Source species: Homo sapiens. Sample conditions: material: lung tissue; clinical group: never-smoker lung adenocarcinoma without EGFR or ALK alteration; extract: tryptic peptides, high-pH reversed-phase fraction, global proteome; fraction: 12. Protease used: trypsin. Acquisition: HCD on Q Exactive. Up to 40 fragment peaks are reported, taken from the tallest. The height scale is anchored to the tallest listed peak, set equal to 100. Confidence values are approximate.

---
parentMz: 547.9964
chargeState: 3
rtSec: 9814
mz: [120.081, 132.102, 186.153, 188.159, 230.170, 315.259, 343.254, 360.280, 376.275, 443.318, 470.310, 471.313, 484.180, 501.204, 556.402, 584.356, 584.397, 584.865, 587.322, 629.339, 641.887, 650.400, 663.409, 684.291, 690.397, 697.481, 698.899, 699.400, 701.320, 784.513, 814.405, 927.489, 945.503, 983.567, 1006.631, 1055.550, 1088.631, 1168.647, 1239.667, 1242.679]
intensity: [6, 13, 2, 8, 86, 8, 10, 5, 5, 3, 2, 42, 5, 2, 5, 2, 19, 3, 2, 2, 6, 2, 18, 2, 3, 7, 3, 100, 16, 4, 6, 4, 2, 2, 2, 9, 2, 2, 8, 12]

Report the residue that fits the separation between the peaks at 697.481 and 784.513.
A difference of 87.032 is observed; it matches serine (S), residue mass 87.032.

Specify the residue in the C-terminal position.
L/I = leucine or isoleucine.

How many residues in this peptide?
Residue count: 12.

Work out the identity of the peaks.
y1: 132.102
tag ion: 230.170
a1: 315.259
b1: 343.254
a2: 443.318
int. LSLR: 470.310
b2: 471.313
int. RDND: 501.204
a3: 556.402
b3: 584.397
b8^2: 584.865
b9^2: 641.887
b10-18^2: 690.397
b4: 697.481
b10^2: 699.400
b5: 784.513
y8-18: 927.489
y8: 945.503

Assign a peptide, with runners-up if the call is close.
[TMT6plex]-LQILSLRDNDLI - 0.99

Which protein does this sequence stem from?
Ras suppressor protein 1 (RSU1, Q15404), residues 159 to 170.

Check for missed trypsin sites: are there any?
Missed after R7; count 1.

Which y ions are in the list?
y1 and y8.

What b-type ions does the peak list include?
b1, b2, b3, b4, b5, b8, b9 and b10.